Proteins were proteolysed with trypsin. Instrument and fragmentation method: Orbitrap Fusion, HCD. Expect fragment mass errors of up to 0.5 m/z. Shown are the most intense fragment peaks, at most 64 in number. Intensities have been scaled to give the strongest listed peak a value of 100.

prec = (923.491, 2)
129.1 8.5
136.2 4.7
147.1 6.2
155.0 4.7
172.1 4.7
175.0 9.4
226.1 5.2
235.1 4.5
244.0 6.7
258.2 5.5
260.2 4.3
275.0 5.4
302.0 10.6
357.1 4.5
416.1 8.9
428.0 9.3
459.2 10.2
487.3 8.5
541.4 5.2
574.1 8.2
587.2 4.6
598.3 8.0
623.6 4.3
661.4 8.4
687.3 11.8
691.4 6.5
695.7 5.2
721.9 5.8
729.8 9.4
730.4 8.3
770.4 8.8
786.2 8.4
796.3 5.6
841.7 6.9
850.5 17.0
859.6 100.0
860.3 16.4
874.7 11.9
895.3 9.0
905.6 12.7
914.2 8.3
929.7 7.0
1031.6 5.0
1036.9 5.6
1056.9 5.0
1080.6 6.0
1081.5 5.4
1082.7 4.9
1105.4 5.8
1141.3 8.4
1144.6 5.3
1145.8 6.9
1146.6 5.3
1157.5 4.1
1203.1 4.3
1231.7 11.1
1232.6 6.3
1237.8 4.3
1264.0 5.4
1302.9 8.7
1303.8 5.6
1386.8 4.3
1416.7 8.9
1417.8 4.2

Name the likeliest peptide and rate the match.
{"GAPGFNASTDAAVLDKAIK": "secure, 99%"}

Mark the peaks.
147.1 is y1 | 260.2 is y2 | 459.2 is y4 | 574.1 is y5 | 687.3 is y6 | 1144.6 is y11 | 1231.7 is y12 | 1302.9 is y13 | 1416.7 is y14 | 859.6 is y17²⁺ | 895.3 is y18²⁺ | 226.1 is b3 | 598.3 is b7-NH3 | 1141.3 is b13-H2O | 587.2 is a7 | 129.1 is b2 or y1-H2O | 786.2 is b9-NH3 or y7 | 850.5 is b18²⁺ or y17-H2O²⁺ | 1232.6 is y12 isotope | 1303.8 is y13 isotope | 1417.8 is y14 isotope

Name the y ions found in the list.
y1, y2, y4, y5, y6, y11, y12, y13, y14, y17 and y18.